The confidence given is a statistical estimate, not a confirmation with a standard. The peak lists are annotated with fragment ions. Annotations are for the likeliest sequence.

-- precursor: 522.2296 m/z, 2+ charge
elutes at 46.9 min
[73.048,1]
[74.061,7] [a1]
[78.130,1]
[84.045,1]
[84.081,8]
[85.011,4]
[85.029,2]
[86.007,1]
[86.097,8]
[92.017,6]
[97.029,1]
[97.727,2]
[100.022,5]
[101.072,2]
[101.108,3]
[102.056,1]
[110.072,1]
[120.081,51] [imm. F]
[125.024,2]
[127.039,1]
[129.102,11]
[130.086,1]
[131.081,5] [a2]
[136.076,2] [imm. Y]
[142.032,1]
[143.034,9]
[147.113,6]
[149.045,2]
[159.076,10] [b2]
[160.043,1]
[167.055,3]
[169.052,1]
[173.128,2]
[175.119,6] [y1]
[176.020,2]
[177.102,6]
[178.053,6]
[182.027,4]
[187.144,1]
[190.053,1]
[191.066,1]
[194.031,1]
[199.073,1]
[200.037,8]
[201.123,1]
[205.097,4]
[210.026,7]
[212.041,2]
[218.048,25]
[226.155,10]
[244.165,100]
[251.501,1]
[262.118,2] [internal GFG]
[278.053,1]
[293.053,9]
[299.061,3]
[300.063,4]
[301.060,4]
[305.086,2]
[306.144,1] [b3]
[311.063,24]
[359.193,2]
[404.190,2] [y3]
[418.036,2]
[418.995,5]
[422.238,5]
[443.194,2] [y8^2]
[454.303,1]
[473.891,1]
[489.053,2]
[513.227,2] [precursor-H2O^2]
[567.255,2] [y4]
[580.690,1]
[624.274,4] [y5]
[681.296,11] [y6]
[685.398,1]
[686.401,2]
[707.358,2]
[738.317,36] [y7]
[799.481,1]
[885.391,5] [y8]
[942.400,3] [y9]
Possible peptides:
#1 TGFGGGYNDR: secure, 99%
Formula: C44H62N14O16; Bond coverage: 8 of 9; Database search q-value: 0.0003; Species: Drosophila melanogaster; Precursor neutral mass: 1042.445 Da

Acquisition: The material is from Drosophila melanogaster. The sample: material: whole adult flies; extract: anti-GFP immunoprecipitate. Protease: trypsin. Acquired on Q Exactive.